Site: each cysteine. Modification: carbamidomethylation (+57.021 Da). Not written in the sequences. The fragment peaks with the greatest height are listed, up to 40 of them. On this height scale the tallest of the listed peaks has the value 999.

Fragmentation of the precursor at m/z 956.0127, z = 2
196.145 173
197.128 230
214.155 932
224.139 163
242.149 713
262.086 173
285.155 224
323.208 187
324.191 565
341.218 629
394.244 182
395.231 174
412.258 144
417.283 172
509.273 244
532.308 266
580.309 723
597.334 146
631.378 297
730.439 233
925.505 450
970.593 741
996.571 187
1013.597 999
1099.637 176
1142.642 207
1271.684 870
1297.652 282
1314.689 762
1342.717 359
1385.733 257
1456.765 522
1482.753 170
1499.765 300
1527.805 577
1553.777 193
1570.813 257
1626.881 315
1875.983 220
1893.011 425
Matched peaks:
y3 +K(carb)VK	417.283
y4 +D	532.308
y5 +V	631.378
y6 +V	730.439
y9 +PSV	1013.597
y10 +E	1142.642
y12 +GD	1314.689
y13 +A	1385.733
y14 +N	1499.765
y15 +A	1570.813
b2 +QI	242.149
b3 +V	341.218
b4 +A	412.258
b6 +NA	597.334
y9-NH3	996.571
y12-NH3	1297.652
y14-NH3	1482.753
y15-NH3	1553.777
b2-H2O	224.139
b3-H2O	323.208
b3-NH3	324.191
b4-H2O	394.244
b4-NH3	395.231
b5-NH3	509.273
b6-NH3	580.309
a2	214.155
internal-VAN	285.155
ID: QIVANAGDEPSVVVDK(carb)VK [85%]
Calculated mass: 1910.0109 Da
Precursor mass error: -0.0 ppm
Matched intensity: 65%
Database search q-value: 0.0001
From protein: Chaperonin GroEL (groEL, P30718)
Position in protein: 453-470
Precursor neutral mass: 1910.011 Da

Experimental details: The sample was taken from Pseudomonas aeruginosa BWHPSA046. Conditions of this sample: strain: PAO1; material: total cell lysate; extract: streptavidin enrichment of desthiobiotin-clicked proteins. The proteins had been digested by trypsin. Instrument: Q Exactive Plus. Fragments with a clear isotope pattern were recalculated as singly charged ions.